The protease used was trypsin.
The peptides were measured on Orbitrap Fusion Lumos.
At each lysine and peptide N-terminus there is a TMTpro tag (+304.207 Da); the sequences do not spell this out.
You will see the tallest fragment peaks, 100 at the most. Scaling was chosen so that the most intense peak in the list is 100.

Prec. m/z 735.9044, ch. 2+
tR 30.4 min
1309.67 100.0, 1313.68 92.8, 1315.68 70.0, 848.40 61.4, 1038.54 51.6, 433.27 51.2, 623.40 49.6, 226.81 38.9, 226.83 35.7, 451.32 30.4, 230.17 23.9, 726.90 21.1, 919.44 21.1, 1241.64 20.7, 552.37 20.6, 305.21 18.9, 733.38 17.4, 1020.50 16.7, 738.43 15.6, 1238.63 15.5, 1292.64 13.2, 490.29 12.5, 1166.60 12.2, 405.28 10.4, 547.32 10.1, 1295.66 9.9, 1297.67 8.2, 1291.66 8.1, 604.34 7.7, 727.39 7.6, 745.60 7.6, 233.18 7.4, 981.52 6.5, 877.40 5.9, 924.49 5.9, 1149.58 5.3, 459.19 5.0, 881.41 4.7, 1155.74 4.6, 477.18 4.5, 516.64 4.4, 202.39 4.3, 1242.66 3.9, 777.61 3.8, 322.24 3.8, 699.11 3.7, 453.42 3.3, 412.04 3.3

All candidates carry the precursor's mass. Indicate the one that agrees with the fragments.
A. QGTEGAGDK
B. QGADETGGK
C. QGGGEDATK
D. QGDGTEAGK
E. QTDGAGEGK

Option C, QGGGEDATK. b and y ions matched: 6 for A, 6 for B, 15 for C, 6 for D and 4 for E.

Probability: 0.99
Explained peaks: 305.21 whole tag, 405.28 a1, 433.27 b1, 451.32 y1, 490.29 b2, 547.32 b3, 552.37 y2, 604.34 b4, 623.40 y3, 726.90 p-H2O++, 727.39 p-NH3++, 733.38 b5, 738.43 y4, 848.40 b6, 919.44 b7, 924.49 y6, 981.52 y7, 1020.50 b8, 1038.54 y8